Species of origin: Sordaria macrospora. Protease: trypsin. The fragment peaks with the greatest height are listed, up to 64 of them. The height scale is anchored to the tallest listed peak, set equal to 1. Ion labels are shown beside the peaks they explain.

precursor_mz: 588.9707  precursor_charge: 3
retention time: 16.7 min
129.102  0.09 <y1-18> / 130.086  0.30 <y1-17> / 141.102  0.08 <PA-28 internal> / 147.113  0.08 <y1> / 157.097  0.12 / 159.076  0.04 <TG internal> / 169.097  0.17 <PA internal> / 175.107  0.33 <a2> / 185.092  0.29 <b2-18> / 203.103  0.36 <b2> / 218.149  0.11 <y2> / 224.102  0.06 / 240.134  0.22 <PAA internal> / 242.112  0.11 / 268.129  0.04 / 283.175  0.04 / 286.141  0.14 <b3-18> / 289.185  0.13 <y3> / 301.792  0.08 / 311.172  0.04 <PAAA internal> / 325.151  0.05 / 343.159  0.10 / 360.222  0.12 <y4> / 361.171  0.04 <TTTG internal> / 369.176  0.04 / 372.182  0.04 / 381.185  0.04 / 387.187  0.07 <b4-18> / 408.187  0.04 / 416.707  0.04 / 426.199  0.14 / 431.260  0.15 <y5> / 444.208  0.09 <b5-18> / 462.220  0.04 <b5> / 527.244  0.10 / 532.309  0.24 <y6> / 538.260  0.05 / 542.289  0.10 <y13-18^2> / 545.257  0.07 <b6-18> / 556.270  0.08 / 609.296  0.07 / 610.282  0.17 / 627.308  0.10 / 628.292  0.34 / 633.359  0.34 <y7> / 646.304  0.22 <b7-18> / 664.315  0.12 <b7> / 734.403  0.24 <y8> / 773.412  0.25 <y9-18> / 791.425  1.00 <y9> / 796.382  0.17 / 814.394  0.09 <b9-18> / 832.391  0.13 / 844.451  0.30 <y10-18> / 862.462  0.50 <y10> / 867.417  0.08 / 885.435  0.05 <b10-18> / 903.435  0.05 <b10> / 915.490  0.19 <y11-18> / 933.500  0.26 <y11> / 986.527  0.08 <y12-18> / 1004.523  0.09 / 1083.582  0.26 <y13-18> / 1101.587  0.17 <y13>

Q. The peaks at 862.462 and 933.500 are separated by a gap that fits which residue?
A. The peaks are 71.038 apart, matching alanine (A) with residue mass 71.037.

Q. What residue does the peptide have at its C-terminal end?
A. The residue is lysine (K).

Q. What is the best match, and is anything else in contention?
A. TTTTGTTPAAAGTTTAAAAK
Confidence: confident, 99%

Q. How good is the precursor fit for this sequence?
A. From the calculated m/z, 588.9707, an error of +0.1 ppm follows.

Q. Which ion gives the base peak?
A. m/z 791.425 = y9; the last 9 residues (GTTTAAAAK), charge 1+.